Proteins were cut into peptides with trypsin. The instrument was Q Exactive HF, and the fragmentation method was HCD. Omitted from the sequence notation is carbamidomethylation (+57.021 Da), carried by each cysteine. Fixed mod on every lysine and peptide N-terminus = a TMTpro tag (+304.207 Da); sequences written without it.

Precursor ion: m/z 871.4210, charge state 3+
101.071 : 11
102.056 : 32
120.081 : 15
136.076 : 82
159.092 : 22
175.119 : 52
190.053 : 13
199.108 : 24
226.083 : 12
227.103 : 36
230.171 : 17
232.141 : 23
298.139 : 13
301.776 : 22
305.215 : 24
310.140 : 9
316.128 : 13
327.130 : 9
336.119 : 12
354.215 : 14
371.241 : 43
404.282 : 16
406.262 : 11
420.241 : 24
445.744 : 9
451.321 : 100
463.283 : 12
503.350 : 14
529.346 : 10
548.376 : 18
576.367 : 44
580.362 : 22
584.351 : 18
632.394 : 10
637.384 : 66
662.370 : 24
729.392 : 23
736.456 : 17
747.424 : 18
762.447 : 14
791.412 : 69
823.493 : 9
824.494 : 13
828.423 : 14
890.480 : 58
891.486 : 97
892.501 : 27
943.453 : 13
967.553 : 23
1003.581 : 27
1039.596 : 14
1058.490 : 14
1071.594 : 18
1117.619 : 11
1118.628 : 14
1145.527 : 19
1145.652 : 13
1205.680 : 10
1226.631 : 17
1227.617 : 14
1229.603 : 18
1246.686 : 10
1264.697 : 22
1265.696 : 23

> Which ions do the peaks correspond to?
y1 +R (175.12) | y3 +PV (371.24) | y5 +NV (584.35) | y7 +ED (828.42) | y8 +D (943.45) | b1 +T (406.26) | b2 +G (463.28) | b3 +I (576.37) | b4 +W (762.45) | b5 +E (891.49) | y3-NH3 (354.22) | a3 (548.38) | internal YGD (336.12) | immonium Q (101.07) | immonium E (102.06) | immonium Y (136.08) | immonium W (159.09) | tag ion (305.22)

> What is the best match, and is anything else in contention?
TGIWEYGDIQSDDEDNVPVR
How sure: high, 99%
Not ruled out: none

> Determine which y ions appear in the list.
y1, y3, y5, y7 and y8.

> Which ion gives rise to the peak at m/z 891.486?
The peak at m/z 891.486 belongs to b5, i.e. the first 5 residues (TGIWE), charge 1+.

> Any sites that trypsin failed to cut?
No site was missed.